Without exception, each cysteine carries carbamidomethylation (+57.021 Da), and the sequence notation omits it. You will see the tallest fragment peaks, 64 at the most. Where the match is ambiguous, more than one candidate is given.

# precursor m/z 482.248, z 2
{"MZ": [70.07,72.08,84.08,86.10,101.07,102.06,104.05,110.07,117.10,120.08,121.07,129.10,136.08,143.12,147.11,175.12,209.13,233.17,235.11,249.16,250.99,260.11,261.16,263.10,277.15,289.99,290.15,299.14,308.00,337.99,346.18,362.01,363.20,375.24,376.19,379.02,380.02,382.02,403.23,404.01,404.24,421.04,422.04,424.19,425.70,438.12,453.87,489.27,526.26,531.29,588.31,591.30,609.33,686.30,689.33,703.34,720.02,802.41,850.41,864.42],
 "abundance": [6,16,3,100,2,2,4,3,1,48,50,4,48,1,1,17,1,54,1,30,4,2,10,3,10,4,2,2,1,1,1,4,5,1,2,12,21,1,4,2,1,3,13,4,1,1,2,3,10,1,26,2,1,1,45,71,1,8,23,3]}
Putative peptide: LFDGQLDR
Certainty: 0.99
Intensity explained: 52%; Bonds covered: 7 of 7; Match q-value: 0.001; Order not fixed by the main ion series: none
Matched peaks: imm L/I at 86.10, imm Q at 101.07, imm F at 120.08, y(1) at 175.12, a(2) at 233.17, FD-CO internal at 235.11, b(2) at 261.16, FD internal at 263.10, y(2) at 290.15, b(3) at 376.19, y(3) at 403.23, y(4) at 531.29, y(5) at 588.31, y(6) at 703.34, y(7) at 850.41

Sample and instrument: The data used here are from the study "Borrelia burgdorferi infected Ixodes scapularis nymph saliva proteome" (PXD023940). Cleaved with trypsin. The measurements were made on Q Exactive.